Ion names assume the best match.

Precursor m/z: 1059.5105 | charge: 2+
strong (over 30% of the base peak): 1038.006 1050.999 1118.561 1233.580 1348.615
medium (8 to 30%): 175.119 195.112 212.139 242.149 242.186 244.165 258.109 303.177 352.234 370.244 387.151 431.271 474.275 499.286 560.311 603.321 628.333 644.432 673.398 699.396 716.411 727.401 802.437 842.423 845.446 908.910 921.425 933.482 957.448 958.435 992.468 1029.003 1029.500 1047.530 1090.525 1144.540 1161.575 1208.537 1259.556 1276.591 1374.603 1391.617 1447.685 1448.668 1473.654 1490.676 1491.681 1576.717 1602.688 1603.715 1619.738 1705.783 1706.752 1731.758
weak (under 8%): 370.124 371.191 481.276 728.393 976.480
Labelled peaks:
- 175.119: y(1)
- 242.149: int. LQ
- 242.186: b(2)
- 258.109: int. QE
- 303.177: y(2)
- 352.234: b(3)-H2O
- 370.244: b(3)
- 371.191: int. LQE
- 387.151: int. QEE
- 474.275: y(3)
- 481.276: b(4)-H2O
- 499.286: b(4)
- 603.321: y(4)
- 628.333: b(5)
- 716.411: y(5)
- 727.401: b(6)
- 842.423: b(7)
- 845.446: y(6)
- 957.448: b(8)
- 976.480: y(7)
- 1050.999: p-NH3^2+
- 1090.525: y(8)
- 1144.540: y(9)-NH3
- 1161.575: y(9)
- 1259.556: y(10)-NH3
- 1276.591: y(10)
- 1374.603: y(11)-NH3
- 1391.617: y(11)
- 1473.654: y(12)-NH3
- 1490.676: y(12)
- 1491.681: y(12) M+1
- 1602.688: y(13)-NH3
- 1619.738: y(13)
- 1731.758: y(14)-NH3
Proposed sequence: KLQEEVDDANMELEK[+43.0058]QR (low, 50%)
Observed mass: 2117.006 Da

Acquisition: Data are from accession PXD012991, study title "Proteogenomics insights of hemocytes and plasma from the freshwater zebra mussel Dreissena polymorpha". Derived from Dreissena polymorpha. The protease used was trypsin. Recorded on Q Exactive.